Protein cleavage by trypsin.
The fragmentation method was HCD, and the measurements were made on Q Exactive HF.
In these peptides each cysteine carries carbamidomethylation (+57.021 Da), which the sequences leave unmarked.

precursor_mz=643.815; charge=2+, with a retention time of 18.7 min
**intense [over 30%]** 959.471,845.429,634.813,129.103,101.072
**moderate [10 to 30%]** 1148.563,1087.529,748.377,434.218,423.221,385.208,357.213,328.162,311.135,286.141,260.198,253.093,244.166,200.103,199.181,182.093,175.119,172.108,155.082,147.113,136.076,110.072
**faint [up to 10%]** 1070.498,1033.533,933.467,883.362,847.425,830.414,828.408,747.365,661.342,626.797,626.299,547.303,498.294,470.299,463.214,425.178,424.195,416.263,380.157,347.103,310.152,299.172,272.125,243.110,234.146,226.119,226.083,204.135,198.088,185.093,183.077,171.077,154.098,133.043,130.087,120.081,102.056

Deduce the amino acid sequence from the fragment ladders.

Given a precursor m/z of 643.815 and a charge of 2+, the neutral mass equals 1285.615 Da.

y ladder, starting at 19.018 for water plus a proton, read from the C-terminus:
y1 175.119: +156.101 = R
y3 434.218: +259.099 = a gap that may be C(+57.02) + V, or M + Q (this step gives no order)
y4 547.303: +113.085 = L/I
y5 661.342: +114.039 = N
y6 748.377: +87.035 = S
y7 845.429: +97.052 = P
y8 959.471: +114.042 = N
y9 1087.529: +128.058 = Q
Difference between MH+ and the last y ion: 199.09 = a gap that may be A + Q (this step gives no order)

From a start of one proton (1.007), the b ions read from the N-terminal end:
b2 200.103: +199.096 = a gap that may be A + Q (this step gives no order)
b3 328.162: +128.059 = Q

So far the sequence reads [199.096 Da]QNPSNL[259.099 Da]R, with masses in place of the unread parts. Any L could be I.

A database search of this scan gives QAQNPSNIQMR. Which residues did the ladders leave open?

199.096: QA, 199.096 by calculation
259.099: QM, 259.099 by calculation
The whole peptide comes to 1285.620 Da, against 1285.615 measured.

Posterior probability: 90%
Matched peaks:
a1	101.072
a2	172.108
y1	175.119
b2-H2O	182.093
b2-NH3	183.077
PS internal	185.093
b2	200.103
QN internal	243.110
b3-H2O	310.152
b3-NH3	311.135
b3	328.162
y7^2	423.221
b4-H2O	424.195
b4-NH3	425.178
y3	434.218
y4	547.303
parent-H2O^2	634.813
y5	661.342
y6	748.377
y7-NH3	828.408
y7	845.429
y8	959.471
y9-NH3	1070.498
y9	1087.529